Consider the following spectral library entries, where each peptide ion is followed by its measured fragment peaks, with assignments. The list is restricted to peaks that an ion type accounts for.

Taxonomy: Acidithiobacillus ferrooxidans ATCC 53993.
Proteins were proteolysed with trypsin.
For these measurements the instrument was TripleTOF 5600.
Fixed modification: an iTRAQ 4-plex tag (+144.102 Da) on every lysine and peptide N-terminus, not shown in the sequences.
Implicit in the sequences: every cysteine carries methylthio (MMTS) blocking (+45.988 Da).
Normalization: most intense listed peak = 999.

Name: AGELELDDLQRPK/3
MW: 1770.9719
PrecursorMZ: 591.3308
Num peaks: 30
188.151 151 a1
225.126 89 internal-EL-H2O
243.136 131 internal-EL
291.218 361 y1
300.157 110 internal-GEL
344.146 125 internal-LDD
374.217 285 a3
388.268 999 y2
402.213 620 b3
487.301 180 a4
515.293 424 b4
527.338 331 y3-NH3
544.372 134 y3
620.354 94 y9-H2O^2+
629.350 100 y9^2+
644.336 637 b5
655.393 143 y4-NH3
672.429 159 y4
750.413 92 y11^2+
757.427 139 b6
785.512 360 y5
872.459 140 b7
900.536 265 y6
987.479 357 b8
998.530 94 y7-NH3
1015.560 430 y7
1128.645 470 y8
1239.697 145 y9-H2O
1257.704 454 y9
1556.858 153 y12
Conf.: 99%